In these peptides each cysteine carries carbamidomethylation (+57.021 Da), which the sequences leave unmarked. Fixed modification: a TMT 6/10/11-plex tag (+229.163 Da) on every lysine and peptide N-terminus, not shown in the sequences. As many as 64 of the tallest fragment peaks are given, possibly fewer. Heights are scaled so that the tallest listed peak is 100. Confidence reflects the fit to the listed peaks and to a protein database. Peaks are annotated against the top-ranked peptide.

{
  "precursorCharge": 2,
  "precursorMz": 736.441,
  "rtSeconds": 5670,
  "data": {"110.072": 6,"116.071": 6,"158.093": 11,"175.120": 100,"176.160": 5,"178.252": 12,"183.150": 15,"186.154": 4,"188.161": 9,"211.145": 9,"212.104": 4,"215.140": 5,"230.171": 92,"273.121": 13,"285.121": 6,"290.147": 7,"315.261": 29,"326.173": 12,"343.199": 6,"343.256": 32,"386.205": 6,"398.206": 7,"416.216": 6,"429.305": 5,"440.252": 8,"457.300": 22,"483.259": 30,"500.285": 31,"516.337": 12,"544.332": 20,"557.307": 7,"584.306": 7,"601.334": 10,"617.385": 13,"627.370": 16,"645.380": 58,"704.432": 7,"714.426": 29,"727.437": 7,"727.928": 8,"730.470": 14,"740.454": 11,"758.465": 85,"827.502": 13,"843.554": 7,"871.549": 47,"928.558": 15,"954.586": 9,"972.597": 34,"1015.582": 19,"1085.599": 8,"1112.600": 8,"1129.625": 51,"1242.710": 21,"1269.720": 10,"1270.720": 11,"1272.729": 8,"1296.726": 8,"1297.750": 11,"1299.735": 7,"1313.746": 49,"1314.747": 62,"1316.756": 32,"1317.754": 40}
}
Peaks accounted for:
mz,ion
158.093,y1-NH3
175.120,y1
183.150,int(PL-CO)
211.145,int(PL)
215.140,int(TL)
230.171,intact tag
273.121,y2-NH3
290.147,y2
315.261,a1
326.173,int(PLD)
343.256,b1
386.205,y3-NH3
416.216,int(NSTL)
429.305,a2
457.300,b2
483.259,y4-NH3
500.285,y4
516.337,a3
544.332,b3
584.306,y5-NH3
601.334,y5
617.385,a4
627.370,b4-H2O
645.380,b4
727.437,p-H2O²⁺
727.928,p-NH3²⁺
730.470,a5
740.454,b5-H2O
758.465,b5
827.502,y7
843.554,a6
871.549,b6
928.558,y8
954.586,b7-H2O
972.597,b7
1015.582,y9
1112.600,y10-NH3
1129.625,y10
Peptide matches:
#1 LNSTLITPLDR 0.99
Modified residues: only the fixed ones | Molecular formula: C62[13C]4H115N16[15N]O20 | Calculated mass: 1470.8609 Da | Backbone bonds with an ion: 9 of 10 | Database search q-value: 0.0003 | From protein: Phosphate transport regulator (Dhaf_4359, B8FVG2) | Position in protein: 64-74 | Order taken from the database: P8-L9

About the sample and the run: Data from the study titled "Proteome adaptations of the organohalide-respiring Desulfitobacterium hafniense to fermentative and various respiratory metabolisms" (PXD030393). Sampled organism(s): Desulfitobacterium hafniense DCB-2. Sample details: strain: DCB-2; material: cells; extract: OFF-Gel peptide fraction; fraction: 05. Digestion enzyme: trypsin. Precursors were fragmented using HCD; instrument: Orbitrap Fusion Lumos.